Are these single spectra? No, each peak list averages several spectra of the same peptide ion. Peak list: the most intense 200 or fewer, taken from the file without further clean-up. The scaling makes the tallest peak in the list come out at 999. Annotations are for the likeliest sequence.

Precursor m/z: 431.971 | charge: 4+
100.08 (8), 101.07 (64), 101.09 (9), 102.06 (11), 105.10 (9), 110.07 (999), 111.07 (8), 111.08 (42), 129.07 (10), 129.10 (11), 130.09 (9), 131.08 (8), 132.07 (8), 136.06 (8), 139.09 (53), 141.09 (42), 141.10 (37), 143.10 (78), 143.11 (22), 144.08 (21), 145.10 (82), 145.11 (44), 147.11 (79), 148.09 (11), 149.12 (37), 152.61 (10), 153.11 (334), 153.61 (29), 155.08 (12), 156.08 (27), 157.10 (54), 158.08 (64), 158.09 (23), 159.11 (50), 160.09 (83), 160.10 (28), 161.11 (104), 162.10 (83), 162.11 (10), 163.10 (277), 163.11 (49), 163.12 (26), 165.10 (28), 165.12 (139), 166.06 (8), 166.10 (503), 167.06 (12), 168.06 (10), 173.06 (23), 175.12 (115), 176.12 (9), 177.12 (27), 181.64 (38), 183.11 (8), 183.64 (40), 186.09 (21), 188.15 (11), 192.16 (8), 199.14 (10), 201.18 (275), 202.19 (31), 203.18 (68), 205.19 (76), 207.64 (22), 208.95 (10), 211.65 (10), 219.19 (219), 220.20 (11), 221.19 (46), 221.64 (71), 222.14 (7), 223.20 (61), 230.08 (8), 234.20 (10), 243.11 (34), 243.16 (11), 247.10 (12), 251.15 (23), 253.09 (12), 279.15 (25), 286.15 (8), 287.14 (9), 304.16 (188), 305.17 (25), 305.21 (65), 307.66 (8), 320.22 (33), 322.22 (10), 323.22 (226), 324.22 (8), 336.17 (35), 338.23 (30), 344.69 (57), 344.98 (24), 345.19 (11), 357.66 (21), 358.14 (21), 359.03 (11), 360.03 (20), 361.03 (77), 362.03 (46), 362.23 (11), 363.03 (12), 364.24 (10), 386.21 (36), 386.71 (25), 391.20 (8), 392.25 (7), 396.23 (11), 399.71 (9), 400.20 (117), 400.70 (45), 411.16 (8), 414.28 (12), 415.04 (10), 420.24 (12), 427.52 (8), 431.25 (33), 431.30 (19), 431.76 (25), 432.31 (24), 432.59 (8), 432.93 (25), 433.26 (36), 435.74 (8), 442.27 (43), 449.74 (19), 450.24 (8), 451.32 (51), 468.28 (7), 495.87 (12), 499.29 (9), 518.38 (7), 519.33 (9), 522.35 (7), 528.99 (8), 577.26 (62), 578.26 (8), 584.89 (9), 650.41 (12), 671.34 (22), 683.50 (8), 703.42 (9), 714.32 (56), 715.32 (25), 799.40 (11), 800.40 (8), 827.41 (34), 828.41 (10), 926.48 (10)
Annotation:
175.12,y1
304.16,y2
577.26,y5
714.32,y6
357.66,y6^2
827.41,y7
926.48,y8
442.27,b1
221.64,b1^2
279.15,b2^2
307.66,b3^2
671.34,b4
336.17,b4^2
799.40,b5
400.20,b5^2
449.74,b6^2
158.09,y1-NH3
286.15,y2-H2O
287.14,y2-NH3
391.20,b5-H2O^2
414.28,a1
230.08,int(N(deam)GG)
243.11,int(GGQ)
358.14,int(N(deam)GGQ)
411.16,int(HSAD)
101.07,imm Q
102.06,imm E
110.07,imm H
305.21,intact tag
111.08,imm H 13C
222.14,b1^2 13C
305.17,y2 13C
400.70,b5^2 13C
450.24,b6^2 13C
578.26,y5 13C
715.32,y6 13C
800.40,b5 13C
828.41,y7 13C
Potential peptides:
1. (itraq8)-HN(deam)GGQVIHSADER 99%
PTMs: an iTRAQ 8-plex tag on the N-terminus and deamidation on N2
Elemental formula: C64[13C]7H113N24[15N]O25
Cleavages seen: 10 of 12
Protein: N-methyl-L-tryptophan oxidase (solA, P40874)
Order taken from the database: S9-D11

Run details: Source species: Escherichia coli. These are HCD spectra.